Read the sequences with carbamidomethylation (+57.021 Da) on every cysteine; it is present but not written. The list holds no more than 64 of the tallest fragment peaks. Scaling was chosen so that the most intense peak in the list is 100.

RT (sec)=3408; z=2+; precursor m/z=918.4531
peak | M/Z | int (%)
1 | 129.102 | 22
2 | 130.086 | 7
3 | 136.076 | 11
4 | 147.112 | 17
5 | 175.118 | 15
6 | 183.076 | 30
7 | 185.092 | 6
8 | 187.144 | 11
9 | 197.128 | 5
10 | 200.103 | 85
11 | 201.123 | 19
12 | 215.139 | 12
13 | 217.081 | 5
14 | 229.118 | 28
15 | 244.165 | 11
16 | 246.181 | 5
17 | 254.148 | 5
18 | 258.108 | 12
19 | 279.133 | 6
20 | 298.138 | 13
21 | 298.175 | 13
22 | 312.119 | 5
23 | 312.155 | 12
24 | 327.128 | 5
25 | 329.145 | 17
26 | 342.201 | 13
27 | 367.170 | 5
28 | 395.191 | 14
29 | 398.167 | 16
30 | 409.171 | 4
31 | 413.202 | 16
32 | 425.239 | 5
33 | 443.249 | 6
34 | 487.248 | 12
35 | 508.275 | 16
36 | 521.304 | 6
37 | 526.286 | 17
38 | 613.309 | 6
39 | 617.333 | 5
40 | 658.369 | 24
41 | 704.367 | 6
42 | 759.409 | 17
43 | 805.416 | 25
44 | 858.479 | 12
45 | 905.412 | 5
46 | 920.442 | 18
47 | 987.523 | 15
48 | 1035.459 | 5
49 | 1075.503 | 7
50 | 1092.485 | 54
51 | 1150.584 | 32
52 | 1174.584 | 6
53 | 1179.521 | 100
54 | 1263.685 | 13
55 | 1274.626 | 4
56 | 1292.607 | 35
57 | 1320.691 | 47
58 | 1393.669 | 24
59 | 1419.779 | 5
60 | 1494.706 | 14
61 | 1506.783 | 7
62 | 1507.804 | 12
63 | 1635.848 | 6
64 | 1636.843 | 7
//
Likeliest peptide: IDLTTLSGDDTSSNIQR
ID confidence: 99%
Precursor error: +0.4 ppm; Protein: Deoxyribose-phosphate aldolase (DERA, Q9Y315); Organism: Homo sapiens; Order not shown by the fragments: I1-D2, S13-Q16
Peak assignments: y1 (175.118) | y5 (617.333) | y6 (704.367) | y7 (805.416) | y8 (920.442) | y9 (1035.459) | y10 (1092.485) | y11 (1179.521) | y12 (1292.607) | y13 (1393.669) | y14 (1494.706) | b2 (229.118) | b3 (342.201) | b4 (443.249) | b4-H2O (425.239) | b5-H2O (526.286) | a2 (201.123)

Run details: Organism of origin: Homo sapiens. Recorded for this sample: clinical group: rheumatoid arthritis; material: CD19+ B cells; treatment: tocilizumab; time: 4 months; method: LC-MS/MS Q Exactive. Ion dissociation was performed by HCD.